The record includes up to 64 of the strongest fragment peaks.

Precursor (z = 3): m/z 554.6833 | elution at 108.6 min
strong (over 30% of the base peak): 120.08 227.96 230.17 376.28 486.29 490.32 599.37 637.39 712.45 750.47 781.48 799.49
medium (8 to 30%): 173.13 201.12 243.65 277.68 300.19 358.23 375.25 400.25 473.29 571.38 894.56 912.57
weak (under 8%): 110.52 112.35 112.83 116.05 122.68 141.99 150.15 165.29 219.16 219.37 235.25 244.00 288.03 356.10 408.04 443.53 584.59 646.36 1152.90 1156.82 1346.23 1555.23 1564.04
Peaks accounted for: {"imm F": 120.08, "internal LS-CO": 173.13, "internal LS": 201.12, "cleaved tag": 230.17, "b1": 358.23, "y1": 376.28, "y2-NH3": 473.29, "b2": 486.29, "y2": 490.32, "a3": 571.38, "b3": 599.37, "y3": 637.39, "b4": 712.45, "y4": 750.47, "b5-H2O": 781.48, "b5": 799.49, "b6-H2O": 894.56, "b6": 912.57}
Possible sequences:
- [TMT6plex]-QQLLSLLFNK[TMT6plex] | secure
Mods: a TMT 6/10/11-plex tag on the N-terminus and a TMT 6/10/11-plex tag on K10 | Mass error: -0.1 ppm | Share of listed intensity explained: 77% | Backbone bonds with an ion: 9 of 9 | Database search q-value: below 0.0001 | Protein: RE25177p (BcDNA:RE25177, Q7JWN2) | Order not fixed by the main ion series: none

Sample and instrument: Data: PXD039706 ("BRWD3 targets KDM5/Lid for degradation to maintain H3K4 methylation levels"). Origin (species): Drosophila melanogaster. Sample details: material: embryos; time: 18-24 h after egg laying; extract: anti-HA immunoprecipitation; mixed conditions: BRWD3-HA IP and Oregon-R control IP, 3 replicates each. Digested with trypsin. Run on Orbitrap Fusion, fragmented with HCD.